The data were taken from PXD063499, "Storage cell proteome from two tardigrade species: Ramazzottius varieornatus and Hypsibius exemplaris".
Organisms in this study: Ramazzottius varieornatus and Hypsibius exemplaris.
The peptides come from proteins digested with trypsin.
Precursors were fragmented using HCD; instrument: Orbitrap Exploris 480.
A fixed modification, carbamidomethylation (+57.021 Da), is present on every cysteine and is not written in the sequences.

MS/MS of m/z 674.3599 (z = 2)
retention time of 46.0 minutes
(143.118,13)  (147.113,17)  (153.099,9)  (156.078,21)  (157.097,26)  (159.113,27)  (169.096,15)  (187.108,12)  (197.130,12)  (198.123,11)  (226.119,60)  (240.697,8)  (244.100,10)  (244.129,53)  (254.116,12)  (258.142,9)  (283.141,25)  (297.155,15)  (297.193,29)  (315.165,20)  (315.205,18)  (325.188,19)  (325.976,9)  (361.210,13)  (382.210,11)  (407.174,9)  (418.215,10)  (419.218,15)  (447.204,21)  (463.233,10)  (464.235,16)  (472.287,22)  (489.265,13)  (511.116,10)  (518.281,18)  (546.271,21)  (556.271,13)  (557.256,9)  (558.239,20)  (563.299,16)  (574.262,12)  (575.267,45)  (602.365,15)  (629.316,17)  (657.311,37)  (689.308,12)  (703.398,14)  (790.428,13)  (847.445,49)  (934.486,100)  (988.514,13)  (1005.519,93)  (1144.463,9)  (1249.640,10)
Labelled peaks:
147.113 → y1
361.210 → y3
489.265 → y4
703.398 → y6
790.428 → y7
847.445 → y8
934.486 → y9
1005.519 → y10
157.097 → b2
244.129 → b3
226.119 → b3-18
325.188 → b4-18
159.113 → internal SV-28
169.096 → internal SV-18
187.108 → internal SV
258.142 → internal SVA
315.165 → internal GSVA
Proposed peptides:
* VGSVASGSTLQDVK | very strong
PTMs: none
Chemical formula: C56H98N16O22
Theoretical neutral mass: 1346.7042 Da
Bond coverage: 10 of 13
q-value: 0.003
Protein: Uncharacterized protein (RvY_04858-1, A0A1D1UT19)
Position in protein: 697-710
Taxon: Ramazzottius varieornatus